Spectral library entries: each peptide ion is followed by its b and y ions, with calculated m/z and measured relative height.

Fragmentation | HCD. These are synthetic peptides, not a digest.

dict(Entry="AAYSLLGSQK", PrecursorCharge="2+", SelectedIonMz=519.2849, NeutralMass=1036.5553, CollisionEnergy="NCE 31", peakList=[
    (143.081, 31, "b2"),
    (147.113, 6, "y1"),
    (275.171, 7, "y2"),
    (306.145, 10, "b3"),
    (323.200, 2, "y6++"),
    (362.203, 14, "y3"),
    (393.177, 6, "b4"),
    (419.225, 61, "y4"),
    (448.248, 6, "y8++"),
    (506.261, 2, "b5"),
    (532.309, 68, "y5"),
    (645.393, 48, "y6"),
    (732.425, 100, "y7"),
    (895.488, 58, "y8"),
    (966.525, 7, "y9")
])

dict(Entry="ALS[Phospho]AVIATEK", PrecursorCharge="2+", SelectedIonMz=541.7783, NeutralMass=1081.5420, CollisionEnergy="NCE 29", peakList=[
    (147.113, 18, "y1"),
    (185.128, 43, "b2"),
    (330.700, 5, "y6++"),
    (352.127, 13, "b3"),
    (377.203, 27, "y3"),
    (423.164, 2, "b4"),
    (448.240, 53, "y4"),
    (506.260, 5, "y9++"),
    (522.232, 8, "b5"),
    (561.324, 100, "y5"),
    (660.393, 65, "y6"),
    (706.354, 22, "b7"),
    (731.430, 32, "y7"),
    (898.428, 70, "y8")
])

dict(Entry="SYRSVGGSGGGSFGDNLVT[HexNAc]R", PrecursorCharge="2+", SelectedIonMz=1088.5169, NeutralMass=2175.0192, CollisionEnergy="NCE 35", peakList=[
    (175.119, 43, "y1"),
    (251.103, 12, "b2"),
    (407.204, 24, "b3"),
    (479.246, 10, "y2"),
    (494.236, 7, "b4"),
    (578.314, 4, "y3"),
    (593.304, 7, "b5"),
    (650.326, 3, "b6"),
    (707.347, 3, "b7"),
    (743.321, 5, "b16++"),
    (794.379, 5, "b8"),
    (799.863, 7, "b17++"),
    (805.441, 100, "y5"),
    (908.422, 3, "b10"),
    (963.469, 3, "y18++"),
    (965.444, 7, "b11"),
    (977.490, 4, "y7"),
    (1052.476, 3, "b12"),
    (1124.558, 3, "y8"),
    (1199.544, 3, "b13"),
    (1325.633, 3, "y11"),
    (1371.592, 86, "b15"),
    (1382.655, 3, "y12"),
    (1485.635, 7, "b16"),
    (1583.730, 9, "y15"),
    (1697.788, 3, "b18")
])

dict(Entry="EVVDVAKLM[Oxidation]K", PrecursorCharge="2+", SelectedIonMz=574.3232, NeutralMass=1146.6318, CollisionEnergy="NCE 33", peakList=[
    (147.113, 18, "y1"),
    (229.118, 100, "b2"),
    (294.148, 24, "y2"),
    (303.686, 2, "y5++"),
    (328.187, 6, "b3"),
    (353.220, 17, "y6++"),
    (407.232, 35, "y3"),
    (410.733, 25, "y7++"),
    (443.214, 18, "b4"),
    (460.268, 53, "y8++"),
    (509.802, 7, "y9++"),
    (535.327, 32, "y4"),
    (606.364, 78, "y5"),
    (613.319, 2, "b6"),
    (705.433, 41, "y6"),
    (820.460, 84, "y7"),
    (854.498, 3, "b8"),
    (919.528, 65, "y8"),
    (1001.534, 3, "b9"),
    (1018.597, 2, "y9")
])